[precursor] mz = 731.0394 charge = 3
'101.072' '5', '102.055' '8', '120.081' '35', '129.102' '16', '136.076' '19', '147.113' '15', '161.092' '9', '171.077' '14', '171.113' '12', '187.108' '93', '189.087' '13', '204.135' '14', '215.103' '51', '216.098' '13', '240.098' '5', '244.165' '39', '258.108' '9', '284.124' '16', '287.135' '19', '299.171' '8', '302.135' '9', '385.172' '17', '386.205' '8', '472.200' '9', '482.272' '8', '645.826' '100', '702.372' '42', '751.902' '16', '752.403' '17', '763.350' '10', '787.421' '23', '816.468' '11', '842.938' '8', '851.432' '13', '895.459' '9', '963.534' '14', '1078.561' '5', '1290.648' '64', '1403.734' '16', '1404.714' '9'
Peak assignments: 645.83 [y11(2+)], 187.11 [a2], 1290.65 [y11], 215.10 [b2], 702.37 [y12(2+)], 120.08 [Imm-F], 787.42 [y14(2+)], 287.14 [int. SQA], 136.08 [Imm-Y], 385.17 [b4-H2O], 752.40 [y13(2+) iso1], 284.12 [b3-H2O], 751.90 [y13(2+)], 129.10 [y1-H2O], 1403.73 [y12], 147.11 [y1], 204.14 [y2], 963.53 [y8], 171.08 [int. ST-H2O], 189.09 [int. ST], 216.10 [int. SQ], 171.11 [int. AV], 816.47 [y7], 472.20 [b5-H2O], 302.14 [b3], 161.09 [int. ST-CO], 386.21 [int. SQAV], 299.17 [int. QAV], 482.27 [y8(2+)], 842.94 [y15-NH3(2+)], 101.07 [Imm-Q], 1078.56 [y9]
Match: DVSTSQAVLPDDFPRYPVGK
Match confidence: 0.99
Modifications: none
Calculated mass: 2190.0957 Da
Bonds covered: 11 of 19
Source protein: Insulin-like growth factor 2 (Igf2, P09535)
Residues: 93-112
Protein's organism: Mus musculus
Order not fixed by the main ion series: D1-V2, T4-Q6, P10-D11, P14-V18

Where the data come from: Source organism: Mus musculus. The sample: material: cerebrospinal fluid; time: adult. Enzymatic digestion was performed using trypsin. MS/MS on Q Exactive, fragmentation by HCD.